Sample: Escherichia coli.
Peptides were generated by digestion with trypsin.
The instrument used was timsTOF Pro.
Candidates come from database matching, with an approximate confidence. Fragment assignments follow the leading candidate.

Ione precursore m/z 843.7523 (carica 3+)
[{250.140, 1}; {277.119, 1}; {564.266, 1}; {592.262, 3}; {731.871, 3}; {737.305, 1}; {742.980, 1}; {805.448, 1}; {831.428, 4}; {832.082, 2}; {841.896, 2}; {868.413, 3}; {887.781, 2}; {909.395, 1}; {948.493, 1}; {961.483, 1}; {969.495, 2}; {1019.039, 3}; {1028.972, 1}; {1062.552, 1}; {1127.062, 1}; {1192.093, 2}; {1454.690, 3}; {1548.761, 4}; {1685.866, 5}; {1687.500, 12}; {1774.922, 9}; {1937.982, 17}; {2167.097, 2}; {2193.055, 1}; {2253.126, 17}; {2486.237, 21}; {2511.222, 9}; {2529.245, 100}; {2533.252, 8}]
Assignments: 277.12: b2, 564.27: a5, 592.26: b5, 737.31: b6-H2O, 831.43: y14^2+, 868.41: b7, 969.50: y16^2+, 1019.04: y17^2+, 1127.06: y19^2+, 1192.09: b20^2+, 1548.76: y13, 1774.92: y15, 1937.98: y16, 2253.13: y19, 2529.25: precursor
Leading candidate: FESEVYILSK[+43.0058]DEGGRHTPFFK - 30%
Precursor neutral mass: 2528.235 Da